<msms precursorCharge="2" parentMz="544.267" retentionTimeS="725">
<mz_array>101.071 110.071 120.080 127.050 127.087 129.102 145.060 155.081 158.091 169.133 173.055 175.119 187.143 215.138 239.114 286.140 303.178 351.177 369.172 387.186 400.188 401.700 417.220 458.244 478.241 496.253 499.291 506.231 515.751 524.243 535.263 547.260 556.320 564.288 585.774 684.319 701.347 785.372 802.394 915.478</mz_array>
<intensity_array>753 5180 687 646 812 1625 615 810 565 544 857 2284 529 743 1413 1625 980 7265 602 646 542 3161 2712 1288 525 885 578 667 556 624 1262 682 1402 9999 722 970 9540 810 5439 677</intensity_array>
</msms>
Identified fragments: 175.12 y1, 303.18 y2, 417.22 y3, 564.29 y4, 701.35 y5, 351.18 y5++, 802.39 y6, 401.70 y6++, 915.48 y7, 458.24 y7++, 515.75 y8++, 173.06 b2, 286.14 b3, 387.19 b4, 524.24 b5, 158.09 y1-NH3, 547.26 y4-NH3, 684.32 y5-NH3, 369.17 b4-H2O, 506.23 b5-H2O, 145.06 a2, 496.25 a5, 535.26 precursor-H2O++, 187.14 internal LT-CO, 215.14 internal LT, 239.11 internal TH, 101.07 Q immonium, 110.07 H immonium, 120.08 F immonium
Putative IDs:
1. GDLTHFNQR (confidence 99%)
PTMs: none; Formula: C46H70N16O15; Share of listed intensity explained: 88%; Bonds covered: 8 of 8; Measured neutral mass: 1086.519 Da; Cleavage: one end was not made by the enzyme

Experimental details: The protease used was trypsin. Spectra from Orbitrap Exploris 480.